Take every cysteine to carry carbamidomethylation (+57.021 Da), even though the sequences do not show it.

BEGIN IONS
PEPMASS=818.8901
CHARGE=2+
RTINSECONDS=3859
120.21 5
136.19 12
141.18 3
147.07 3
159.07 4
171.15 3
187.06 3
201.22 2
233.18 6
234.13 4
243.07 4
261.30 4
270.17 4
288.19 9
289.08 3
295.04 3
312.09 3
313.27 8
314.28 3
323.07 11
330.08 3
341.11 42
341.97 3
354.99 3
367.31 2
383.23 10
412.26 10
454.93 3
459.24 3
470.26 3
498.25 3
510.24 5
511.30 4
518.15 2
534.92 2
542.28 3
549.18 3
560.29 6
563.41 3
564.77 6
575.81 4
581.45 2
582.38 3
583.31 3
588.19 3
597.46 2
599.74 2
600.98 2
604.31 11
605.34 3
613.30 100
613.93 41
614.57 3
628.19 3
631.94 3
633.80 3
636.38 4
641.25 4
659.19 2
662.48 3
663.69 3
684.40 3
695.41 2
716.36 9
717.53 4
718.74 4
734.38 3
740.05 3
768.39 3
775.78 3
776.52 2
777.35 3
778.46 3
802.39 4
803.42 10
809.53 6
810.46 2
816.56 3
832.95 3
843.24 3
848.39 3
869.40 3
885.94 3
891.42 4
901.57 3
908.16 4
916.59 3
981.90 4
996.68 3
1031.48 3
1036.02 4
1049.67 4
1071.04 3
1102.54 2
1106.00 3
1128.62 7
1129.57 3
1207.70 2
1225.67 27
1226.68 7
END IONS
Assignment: (-17.03)-QASAAPPDLSAFDAHR
Probability correct: 99%
Modified residues: cyclisation to pyroglutamate on the N-terminus | Elemental formula: C71H105N21O24 | Calculated mass: 1635.7641 Da | Bonds covered: 10 of 15 | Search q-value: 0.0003 | Order taken from the database: Q1-S3, A11-F12, A14-R16
Fragment assignments: y11++ = 613.30; b4 = 341.11; y11 = 1225.67; y11-H2O++ = 604.31; b4-H2O = 323.07; b5 = 412.26; y3 = 383.23; y7 = 803.42; y6 = 716.36; a4 = 313.27; y11 isotope = 1226.68; y10 = 1128.62; immonium F = 120.21; b3 = 270.17; y6 isotope = 717.53; y8 = 916.59; y10 isotope = 1129.57; y9 = 1031.48; y4 = 498.25; y11-H2O = 1207.70

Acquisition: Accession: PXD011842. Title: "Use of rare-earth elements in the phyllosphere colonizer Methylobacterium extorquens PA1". Biological source: Methylorubrum extorquens PA1. The sample: strain: PA1; material: bacterial cells. Proteolytic enzyme: trypsin. The mass spectrometer used was Orbitrap Fusion, with HCD as the fragmentation method. Fragment m/z values are accurate only to about 0.5.